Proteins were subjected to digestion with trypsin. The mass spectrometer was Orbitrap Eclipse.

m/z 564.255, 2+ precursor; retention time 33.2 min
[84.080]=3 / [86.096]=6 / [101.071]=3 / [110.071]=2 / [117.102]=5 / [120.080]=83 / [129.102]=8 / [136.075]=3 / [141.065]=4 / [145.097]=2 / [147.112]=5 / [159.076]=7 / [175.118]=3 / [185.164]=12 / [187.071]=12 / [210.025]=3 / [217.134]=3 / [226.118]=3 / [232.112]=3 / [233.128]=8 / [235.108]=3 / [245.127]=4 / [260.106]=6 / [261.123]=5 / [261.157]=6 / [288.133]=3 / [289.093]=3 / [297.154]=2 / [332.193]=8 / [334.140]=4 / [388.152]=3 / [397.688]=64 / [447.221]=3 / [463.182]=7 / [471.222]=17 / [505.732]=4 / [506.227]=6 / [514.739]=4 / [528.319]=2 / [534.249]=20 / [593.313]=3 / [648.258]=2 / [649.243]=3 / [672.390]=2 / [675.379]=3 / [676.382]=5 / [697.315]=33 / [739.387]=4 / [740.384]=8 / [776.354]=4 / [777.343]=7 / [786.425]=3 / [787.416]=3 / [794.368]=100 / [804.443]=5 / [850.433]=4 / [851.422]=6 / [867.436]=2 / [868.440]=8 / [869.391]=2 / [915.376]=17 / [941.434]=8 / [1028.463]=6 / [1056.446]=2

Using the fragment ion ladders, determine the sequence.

Converting the precursor at m/z 564.255 (2+) to neutral mass gives 1126.495 Da.

y series, reading in from the C-terminus, initial value water plus a proton (19.018):
y1 147.112: +128.094 = K
y2 261.157: +114.045 = N
y3 332.193: +71.036 = A
y4 447.221: +115.028 = D
y5 534.249: +87.028 = S
y6 697.315: +163.066 = Y
y7 794.368: +97.053 = P
y8 941.434: +147.066 = F
Last y ion to whole peptide (MH+): 186.07 = maybe W, or A + D, or E + G; order not shown

b series read N-terminus first; origin at a proton (1.007):
b? 187.071: +186.064 = maybe W, or A + D, or E + G; order not shown
b? 334.140: +147.069 = F

What the steps support is {186.064}FPYSDANK; they leave the rest open.

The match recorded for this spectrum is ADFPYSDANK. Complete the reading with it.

186.064 Da is AD, whose residues add up to 186.064.
Its calculated mass is 1126.493 Da, and the precursor gives 1126.495.

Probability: 99%
Assigned peaks: 794.368 y7; 120.080 Imm-F; 397.688 y7(2+); 697.315 y6; 534.249 y5; 471.222 y8(2+); 187.071 b2; 129.102 y1-18; 941.434 y8; 332.193 y3; 233.128 internal PY-28; 463.182 internal PYSD; 777.343 y7-17; 159.076 a2; 261.157 y2; 147.112 y1; 261.123 internal PY; 776.354 y7-18; 334.140 b3; 245.127 internal FP; 447.221 y4; 136.075 Imm-Y; 217.134 internal FP-28; 84.080 Imm-K-17; 648.258 internal PYSDAN